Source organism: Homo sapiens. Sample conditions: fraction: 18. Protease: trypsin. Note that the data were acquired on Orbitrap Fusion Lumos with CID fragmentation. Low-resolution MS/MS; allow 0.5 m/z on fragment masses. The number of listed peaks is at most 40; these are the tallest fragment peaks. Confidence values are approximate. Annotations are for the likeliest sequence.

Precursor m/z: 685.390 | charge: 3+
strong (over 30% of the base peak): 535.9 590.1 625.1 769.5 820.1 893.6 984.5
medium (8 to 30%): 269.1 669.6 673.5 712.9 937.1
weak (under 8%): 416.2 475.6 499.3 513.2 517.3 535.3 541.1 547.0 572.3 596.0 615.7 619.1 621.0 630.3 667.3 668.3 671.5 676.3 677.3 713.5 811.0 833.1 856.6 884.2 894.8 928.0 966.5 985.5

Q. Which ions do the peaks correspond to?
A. [(269.1, "y2"), (416.2, "y3"), (517.3, "y4"), (630.3, "y5"), (984.5, "y8"), (671.5, "y9 2+"), (833.1, "y12 2+"), (535.9, "b5 2+"), (677.3, "b7 2+"), (712.9, "b8 2+"), (769.5, "b9 2+"), (820.1, "b10 2+"), (893.6, "b11 2+"), (937.1, "b12 2+"), (499.3, "y4-H2O"), (966.5, "y8-H2O"), (572.3, "a3"), (985.5, "y8 M+1")]

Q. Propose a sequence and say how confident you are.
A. (tmt)-C(cam)PLLK(tmt)PWALTFSY, probability 0.99

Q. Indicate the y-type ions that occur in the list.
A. y2, y3, y4, y5, y8, y9 and y12.

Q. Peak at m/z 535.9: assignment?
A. You are looking at b5 2+ at m/z 535.9, which corresponds to the first 5 residues (CPLLK), charge 2+.

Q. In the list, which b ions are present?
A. b5, b7, b8, b9, b10, b11 and b12.